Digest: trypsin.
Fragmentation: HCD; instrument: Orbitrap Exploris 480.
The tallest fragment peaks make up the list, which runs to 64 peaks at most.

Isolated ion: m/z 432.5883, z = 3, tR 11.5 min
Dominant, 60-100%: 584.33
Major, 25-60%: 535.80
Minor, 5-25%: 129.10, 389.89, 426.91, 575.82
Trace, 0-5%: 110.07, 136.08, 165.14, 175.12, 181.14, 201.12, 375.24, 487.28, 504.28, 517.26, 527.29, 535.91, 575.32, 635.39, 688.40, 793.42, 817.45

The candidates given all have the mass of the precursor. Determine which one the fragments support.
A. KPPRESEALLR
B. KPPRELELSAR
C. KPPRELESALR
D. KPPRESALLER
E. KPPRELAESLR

(E)
Match counts for b and y ions: 6 for A, 7 for B, 7 for C, 6 for D and 9 for E.

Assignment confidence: 99%
Matched peaks: 175.12 y1, 201.12 int(SL), 375.24 y3, 389.89 y10(3+), 426.91 parent-NH3(3+), 487.28 y8(2+), 504.28 y4, 527.29 y9-NH3(2+), 535.80 y9(2+), 575.32 y5, 575.82 y10-NH3(2+), 584.33 y10(2+), 688.40 y6, 817.45 y7